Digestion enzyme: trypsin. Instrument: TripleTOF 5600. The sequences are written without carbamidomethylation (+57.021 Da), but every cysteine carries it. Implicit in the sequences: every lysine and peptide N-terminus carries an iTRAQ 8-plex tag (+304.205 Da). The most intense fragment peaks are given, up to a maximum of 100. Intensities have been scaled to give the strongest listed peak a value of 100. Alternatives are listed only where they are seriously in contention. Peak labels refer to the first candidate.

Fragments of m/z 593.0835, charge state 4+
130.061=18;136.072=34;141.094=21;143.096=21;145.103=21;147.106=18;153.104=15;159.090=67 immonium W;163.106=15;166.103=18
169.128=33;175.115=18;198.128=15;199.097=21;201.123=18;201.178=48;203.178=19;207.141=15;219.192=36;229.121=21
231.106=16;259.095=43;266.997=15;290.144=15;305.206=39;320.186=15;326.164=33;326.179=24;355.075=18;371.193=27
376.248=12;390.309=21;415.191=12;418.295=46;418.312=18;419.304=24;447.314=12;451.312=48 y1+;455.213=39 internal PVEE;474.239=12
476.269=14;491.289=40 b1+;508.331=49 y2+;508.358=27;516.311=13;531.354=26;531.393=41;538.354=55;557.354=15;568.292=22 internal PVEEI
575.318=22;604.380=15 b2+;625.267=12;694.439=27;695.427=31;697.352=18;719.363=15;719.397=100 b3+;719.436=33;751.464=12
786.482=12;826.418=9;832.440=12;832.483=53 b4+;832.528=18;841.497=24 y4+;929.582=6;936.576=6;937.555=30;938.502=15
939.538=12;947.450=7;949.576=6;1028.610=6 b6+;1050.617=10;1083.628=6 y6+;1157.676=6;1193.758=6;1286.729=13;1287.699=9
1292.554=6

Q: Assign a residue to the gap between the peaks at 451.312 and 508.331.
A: A residue mass of 57.021, that of glycine (G), matches the observed gap of 57.019.

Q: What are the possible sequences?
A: WLDIPVEEIEFWGK
Confidence: secure

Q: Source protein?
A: isoleucine--tRNA ligase (Ahy_B09g095869, A0A444XGX6), residues 961 to 974; the same sequence is also encoded elsewhere (other genes: 1).

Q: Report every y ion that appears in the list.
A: y1, y2, y4 and y6.

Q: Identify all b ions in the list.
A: b1, b2, b3, b4 and b6.